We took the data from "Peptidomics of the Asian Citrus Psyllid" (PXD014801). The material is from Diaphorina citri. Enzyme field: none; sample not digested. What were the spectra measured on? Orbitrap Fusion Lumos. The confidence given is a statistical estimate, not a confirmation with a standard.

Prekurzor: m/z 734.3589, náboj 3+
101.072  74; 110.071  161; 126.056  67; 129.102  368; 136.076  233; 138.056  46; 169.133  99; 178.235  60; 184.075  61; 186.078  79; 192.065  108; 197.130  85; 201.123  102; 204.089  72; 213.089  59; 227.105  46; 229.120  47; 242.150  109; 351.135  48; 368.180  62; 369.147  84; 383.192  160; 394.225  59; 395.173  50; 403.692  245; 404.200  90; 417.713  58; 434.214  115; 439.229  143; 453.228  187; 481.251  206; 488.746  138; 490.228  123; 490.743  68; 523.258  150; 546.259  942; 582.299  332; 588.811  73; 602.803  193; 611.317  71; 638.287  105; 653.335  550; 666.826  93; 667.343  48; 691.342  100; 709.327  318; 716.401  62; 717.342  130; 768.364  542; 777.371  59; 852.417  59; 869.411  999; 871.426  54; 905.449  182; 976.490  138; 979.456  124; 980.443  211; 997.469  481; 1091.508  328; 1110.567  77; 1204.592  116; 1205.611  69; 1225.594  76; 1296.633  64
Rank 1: DAKHADAPVADLQTDATSRYG-(amid)
How sure: 99%
Monoisotopic mass: 2200.0509 Da
Share of listed intensity explained: 80%
Backbone bonds with an ion: 14 of 20
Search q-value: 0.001
From protein: Keratin-associated protein 19-2-like isoform X1 (LOC103514844, A0A1S4EIP7)
Observed mass: 2200.055 Da
Residues the ladder does not order: D1-A5, R19-G21
Fragment assignments:
* 869.41 = y8
* 546.26 = b11(2+)
* 653.34 = y6
* 768.36 = y7
* 997.47 = y9
* 582.30 = y5
* 1091.51 = b11
* 709.33 = b7
* 403.69 = b8(2+)
* 136.08 = immonium Y
* 980.44 = y9-17
* 481.25 = y4
* 602.80 = b12(2+)
* 453.23 = b9(2+)
* 905.45 = b9
* 110.07 = immonium H
* 383.19 = internal DAPV
* 523.26 = b5
* 488.75 = b10(2+)
* 976.49 = b10
* 717.34 = b14(2+)
* 979.46 = y9-18
* 490.23 = y9-18(2+)
* 1204.59 = b12
* 434.21 = b4-18
* 242.15 = internal LQ
* 638.29 = b6
* 201.12 = internal DL-28
* 169.13 = internal PV-28
* 666.83 = b13(2+)
* 197.13 = internal PV
* 1110.57 = y10
* 1225.59 = y11
* 101.07 = immonium Q
* 1296.63 = y12
* 394.23 = y3
* 395.17 = b8-17(2+)
* 229.12 = internal DL